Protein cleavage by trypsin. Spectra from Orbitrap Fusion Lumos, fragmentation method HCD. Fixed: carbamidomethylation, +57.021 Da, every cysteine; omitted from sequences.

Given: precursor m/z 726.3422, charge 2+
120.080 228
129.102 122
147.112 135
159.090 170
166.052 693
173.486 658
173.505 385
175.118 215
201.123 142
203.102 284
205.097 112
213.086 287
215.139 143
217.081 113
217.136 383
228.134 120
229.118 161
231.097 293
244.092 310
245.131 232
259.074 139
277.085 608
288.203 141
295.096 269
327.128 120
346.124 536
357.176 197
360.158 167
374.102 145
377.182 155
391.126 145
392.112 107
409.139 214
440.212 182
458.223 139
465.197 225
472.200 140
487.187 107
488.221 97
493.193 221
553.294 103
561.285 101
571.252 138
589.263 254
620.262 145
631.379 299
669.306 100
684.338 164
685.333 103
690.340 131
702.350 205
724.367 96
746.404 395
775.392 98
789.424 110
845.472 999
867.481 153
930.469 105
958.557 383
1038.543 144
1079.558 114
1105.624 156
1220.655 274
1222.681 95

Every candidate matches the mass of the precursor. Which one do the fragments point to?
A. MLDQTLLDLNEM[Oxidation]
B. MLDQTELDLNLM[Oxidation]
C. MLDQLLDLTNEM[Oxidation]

Choice A (MLDQTLLDLNEM[Oxidation]). b and y ions matched to peaks: 9 for A, 5 for B and 6 for C.

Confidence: confident, 99%
Explained peaks:
mz,ion
166.052,y(1)
277.085,y(2)-H2O
217.136,a(2)
295.096,y(2)
589.263,b(5)
245.131,b(2)
409.139,y(3)
702.350,b(6)
357.176,LDQ internal
360.158,b(3)
684.338,b(6)-H2O
391.126,y(3)-H2O
458.223,y(4)-CH4SO
571.252,b(5)-H2O
392.112,y(3)-NH3
930.469,b(8)
685.333,b(6)-NH3
488.221,b(4)
Probably mixed in: TEDFIVDTLELR (2+), giving y(1) 175.118, b(2) 231.097, y(2) 288.203, b(3) 346.124, b(4) 493.193, y(5) 631.379, y(6) 746.404, y(7) 845.472, y(8) 958.557, y(9) 1105.624, y(10) 1220.655